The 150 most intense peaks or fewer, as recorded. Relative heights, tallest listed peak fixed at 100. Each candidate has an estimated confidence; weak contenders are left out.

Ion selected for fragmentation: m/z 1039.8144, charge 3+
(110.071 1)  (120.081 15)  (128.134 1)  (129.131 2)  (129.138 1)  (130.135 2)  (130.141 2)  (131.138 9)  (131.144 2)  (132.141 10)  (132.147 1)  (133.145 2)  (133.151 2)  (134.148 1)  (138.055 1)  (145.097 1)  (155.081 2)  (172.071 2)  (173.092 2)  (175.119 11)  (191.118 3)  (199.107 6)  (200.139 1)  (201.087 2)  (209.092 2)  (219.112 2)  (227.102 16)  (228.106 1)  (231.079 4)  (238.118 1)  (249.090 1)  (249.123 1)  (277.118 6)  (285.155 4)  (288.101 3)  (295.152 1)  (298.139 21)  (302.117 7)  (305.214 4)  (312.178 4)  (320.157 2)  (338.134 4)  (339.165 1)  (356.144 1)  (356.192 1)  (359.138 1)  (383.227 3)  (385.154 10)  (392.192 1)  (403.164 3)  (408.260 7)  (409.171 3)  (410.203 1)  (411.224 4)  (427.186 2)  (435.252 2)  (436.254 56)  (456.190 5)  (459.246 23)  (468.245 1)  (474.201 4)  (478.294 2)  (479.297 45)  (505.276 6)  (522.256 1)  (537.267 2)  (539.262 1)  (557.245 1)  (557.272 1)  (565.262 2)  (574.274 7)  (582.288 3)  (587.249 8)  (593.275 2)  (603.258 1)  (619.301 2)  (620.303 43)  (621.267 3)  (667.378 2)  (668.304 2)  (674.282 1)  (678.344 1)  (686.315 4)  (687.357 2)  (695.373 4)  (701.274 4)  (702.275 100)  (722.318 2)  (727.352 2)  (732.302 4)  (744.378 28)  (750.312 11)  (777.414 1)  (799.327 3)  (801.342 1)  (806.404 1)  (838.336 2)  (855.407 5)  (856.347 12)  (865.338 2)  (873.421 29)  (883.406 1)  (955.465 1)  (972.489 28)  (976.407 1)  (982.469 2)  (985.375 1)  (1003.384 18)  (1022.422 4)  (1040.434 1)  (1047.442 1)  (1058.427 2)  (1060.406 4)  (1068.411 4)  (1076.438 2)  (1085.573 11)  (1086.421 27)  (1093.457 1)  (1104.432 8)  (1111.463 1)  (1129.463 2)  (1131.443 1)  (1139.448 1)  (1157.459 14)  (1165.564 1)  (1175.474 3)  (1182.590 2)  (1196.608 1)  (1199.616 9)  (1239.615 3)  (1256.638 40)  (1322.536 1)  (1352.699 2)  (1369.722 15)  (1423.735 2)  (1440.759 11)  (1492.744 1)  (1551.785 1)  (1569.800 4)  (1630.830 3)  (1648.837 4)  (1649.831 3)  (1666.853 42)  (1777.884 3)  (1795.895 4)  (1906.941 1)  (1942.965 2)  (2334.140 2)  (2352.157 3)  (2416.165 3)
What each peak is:
m/z 110.071: H immonium
m/z 120.081: F immonium
m/z 128.134: tag reporter
m/z 129.131: tag reporter
m/z 129.138: tag reporter
m/z 130.135: tag reporter
m/z 130.141: tag reporter
m/z 131.138: tag reporter
m/z 131.144: tag reporter
m/z 132.141: tag reporter
m/z 132.147: tag reporter
m/z 133.145: tag reporter
m/z 133.151: tag reporter
m/z 134.148: tag reporter
m/z 145.097: int. TA-28
m/z 155.081: int. PG
m/z 172.071: int. GN
m/z 173.092: int. TA
m/z 175.119: y1
m/z 191.118: int. AF-28
m/z 199.107: int. EP-28
m/z 201.087: int. EA
m/z 209.092: int. EP-18
m/z 219.112: int. AF
m/z 227.102: int. EP
m/z 228.106: int. EP isotope
m/z 231.079: int. M[Oxidation]T-18
m/z 249.090: int. M[Oxidation]T
m/z 249.123: int. FE-28
m/z 277.118: int. FE
m/z 285.155: int. LGN
m/z 295.152: y2-17
m/z 298.139: int. PEA
m/z 302.117: int. PGM[Oxidation]
m/z 305.214: intact tag
m/z 312.178: y2
m/z 338.134: int. EPE-18
m/z 356.144: int. EPE
m/z 356.192: int. ALGN
m/z 403.164: int. PGM[Oxidation]T
m/z 408.260: a1
m/z 411.224: int. PEAL
m/z 436.254: b1
m/z 459.246: y3
m/z 468.245: int. PEALG
m/z 474.201: int. PGM[Oxidation]TA
m/z 557.245: y4-17
m/z 574.274: y4
m/z 582.288: int. PEALGN
m/z 587.249: b2
m/z 620.303: y11-17(2+)
m/z 621.267: int. PGM[Oxidation]TAF
m/z 674.282: a3
m/z 687.357: y5
m/z 702.275: b3
m/z 727.352: y6-17
m/z 744.378: y6
m/z 799.327: b4
m/z 838.336: b5-18
m/z 855.407: y7-18
m/z 856.347: b5
m/z 873.421: y7
m/z 955.465: y8-17
m/z 972.489: y8
m/z 985.375: b6-18
m/z 1003.384: b6
m/z 1040.434: b7-64
m/z 1076.438: a7
m/z 1085.573: y9
m/z 1086.421: b7-18
m/z 1104.432: b7
m/z 1157.459: b8-18
m/z 1175.474: b8
m/z 1182.590: y10-17
m/z 1199.616: y10
m/z 1239.615: y11-17
m/z 1256.638: y11
m/z 1322.536: b9
m/z 1352.699: y12-17
m/z 1369.722: y12
m/z 1423.735: y13-17
m/z 1440.759: y13
m/z 1551.785: y14-18
m/z 1569.800: y14
m/z 1648.837: y15-18
m/z 1649.831: y15-18 isotope
m/z 1666.853: y15
m/z 1777.884: y16-18
m/z 1795.895: y16
m/z 1942.965: y17
m/z 2352.157: y22-64
m/z 2416.165: y22
Matches:
1) [TMTpro]-MC[Trioxidation]DPGM[Oxidation]TAFEPEALGNLVEGLDFHR: fairly high, 90%
Elemental formula: C127[13C]7H206N32[15N]2O45S3
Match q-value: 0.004

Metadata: The sample analysed here came from Rattus norvegicus. Conditions of this sample: material: hippocampus; time: aged (70 weeks old at start); tmt mix: ethanol gavage and water gavage rats; fraction: 18. Peptides were generated by digestion with trypsin. These spectra were measured on Q Exactive HF.